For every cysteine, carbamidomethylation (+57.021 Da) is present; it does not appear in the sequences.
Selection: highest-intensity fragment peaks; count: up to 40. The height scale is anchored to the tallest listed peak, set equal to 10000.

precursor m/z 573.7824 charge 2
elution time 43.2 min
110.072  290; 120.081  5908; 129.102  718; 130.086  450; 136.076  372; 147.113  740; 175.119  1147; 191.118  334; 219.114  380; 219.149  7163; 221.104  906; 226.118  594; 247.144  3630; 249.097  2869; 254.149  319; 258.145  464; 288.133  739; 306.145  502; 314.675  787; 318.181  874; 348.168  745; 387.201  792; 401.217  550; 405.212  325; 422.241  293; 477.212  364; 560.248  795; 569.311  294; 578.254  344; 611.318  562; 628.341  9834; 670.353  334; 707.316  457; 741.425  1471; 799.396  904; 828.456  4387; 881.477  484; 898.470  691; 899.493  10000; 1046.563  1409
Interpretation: [Gln->pyro-Glu]-QHVETFFQK, firm
Mods: cyclisation to pyroglutamate on the N-terminus
Error: -0.3 ppm
Matched intensity: 28%
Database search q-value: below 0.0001
Precursor neutral mass: 1145.550 Da
Peaks accounted for: {"imm. H": 110.072, "imm. F": 120.081, "y1-H2O": 129.102, "y1-NH3": 130.086, "y1": 147.113, "a2": 221.104, "b2": 249.097, "y2-NH3": 258.145, "b3": 348.168, "y3-NH3": 405.212, "y3": 422.241, "b4": 477.212, "b5-H2O": 560.248, "y4": 569.311, "b5": 578.254, "y5": 670.353, "b6-H2O": 707.316, "y6": 799.396, "y7": 898.470}
Probable co-eluting peptide: VFASLPQVER [z=2] - y1 175.119, b2 247.144, b3 318.181, y5 628.341, y6 741.425, y7 828.456, y8 899.493, y9 1046.563

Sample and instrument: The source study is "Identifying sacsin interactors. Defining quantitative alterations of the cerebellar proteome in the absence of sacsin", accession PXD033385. Organisms in this study: Homo sapiens and Mus musculus. Recorded for this sample: strain: C57BL/6; material: cerebellum; genotype: Sacs knockout; extract: whole tissue lysate (8 M urea); method: Orbitrap Exploris 480. Digestion: trypsin. Dissociation method: HCD.